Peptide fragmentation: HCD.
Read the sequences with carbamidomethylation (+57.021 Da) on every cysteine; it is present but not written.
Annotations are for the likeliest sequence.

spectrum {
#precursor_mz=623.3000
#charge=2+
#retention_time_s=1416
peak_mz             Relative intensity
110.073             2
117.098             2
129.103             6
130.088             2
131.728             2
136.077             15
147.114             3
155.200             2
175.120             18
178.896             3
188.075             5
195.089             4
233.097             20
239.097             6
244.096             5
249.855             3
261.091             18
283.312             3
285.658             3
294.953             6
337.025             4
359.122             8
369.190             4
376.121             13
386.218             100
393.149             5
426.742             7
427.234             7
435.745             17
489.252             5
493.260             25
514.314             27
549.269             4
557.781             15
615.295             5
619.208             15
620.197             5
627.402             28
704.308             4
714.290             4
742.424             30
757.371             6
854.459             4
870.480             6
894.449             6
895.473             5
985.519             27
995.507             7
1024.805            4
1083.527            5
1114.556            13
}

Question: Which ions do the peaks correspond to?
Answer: 175.120 y1 | 233.097 a2 | 244.096 internal DQ | 261.091 b2 | 359.122 internal DQD | 369.190 y3-NH3 | 376.121 b3 | 386.218 y3 | 426.742 y7-H2O++ | 427.234 y7-NH3++ | 435.745 y7++ | 493.260 y8++ | 514.314 y4 | 549.269 y9-NH3++ | 557.781 y9++ | 619.208 b5 | 627.402 y5 | 714.290 b6-H2O | 742.424 y6 | 870.480 y7 | 985.519 y8 | 1114.556 y9

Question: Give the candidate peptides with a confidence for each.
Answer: MEDQDLKPNR
Est. probability: 90%

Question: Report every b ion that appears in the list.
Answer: b2, b3 and b5.